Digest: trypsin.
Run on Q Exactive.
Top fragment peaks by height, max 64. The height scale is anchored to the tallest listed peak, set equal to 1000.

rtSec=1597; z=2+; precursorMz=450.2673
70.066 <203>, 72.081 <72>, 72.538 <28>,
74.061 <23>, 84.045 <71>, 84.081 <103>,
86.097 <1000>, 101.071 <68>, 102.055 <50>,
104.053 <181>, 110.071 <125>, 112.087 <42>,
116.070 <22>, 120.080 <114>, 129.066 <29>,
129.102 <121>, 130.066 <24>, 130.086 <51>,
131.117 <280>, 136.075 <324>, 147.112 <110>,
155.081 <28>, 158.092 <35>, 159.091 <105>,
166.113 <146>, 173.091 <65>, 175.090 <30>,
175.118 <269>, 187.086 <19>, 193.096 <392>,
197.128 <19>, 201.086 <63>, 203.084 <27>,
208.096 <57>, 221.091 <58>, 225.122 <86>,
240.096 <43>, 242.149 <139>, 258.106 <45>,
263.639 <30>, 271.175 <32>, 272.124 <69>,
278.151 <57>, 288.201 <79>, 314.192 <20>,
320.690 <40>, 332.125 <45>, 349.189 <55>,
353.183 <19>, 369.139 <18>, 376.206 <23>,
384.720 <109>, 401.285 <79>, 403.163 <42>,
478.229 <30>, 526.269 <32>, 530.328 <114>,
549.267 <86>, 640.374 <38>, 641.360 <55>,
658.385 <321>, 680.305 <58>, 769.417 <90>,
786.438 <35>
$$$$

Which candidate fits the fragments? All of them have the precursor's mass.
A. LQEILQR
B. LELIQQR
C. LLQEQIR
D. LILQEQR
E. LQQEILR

Best fit: E
Matched b and y ions by option: 4 for A, 2 for B, 3 for C, 2 for D and 7 for E.

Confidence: almost certain
Explained peaks:
84.045: immonium E-H2O
86.097: immonium L/I
101.071: immonium Q
102.055: immonium E
112.087: immonium R-NH3
158.092: y1-NH3
175.118: y1
225.122: b2-NH3
240.096: internal QE-H2O
242.149: b2
258.106: internal QE
271.175: y2-NH3
288.201: y2
320.690: y5-H2O 2+
353.183: b3-NH3
384.720: y6-H2O 2+
401.285: y3
530.328: y4
640.374: y5-H2O
641.360: y5-NH3
658.385: y5
769.417: y6-NH3
786.438: y6
Likely interfering peptide: GYMAEAMK (2+), giving y1 147.112, b2 221.091, y2 278.151, y3 349.189, y4 478.229, y5 549.267, y6 680.305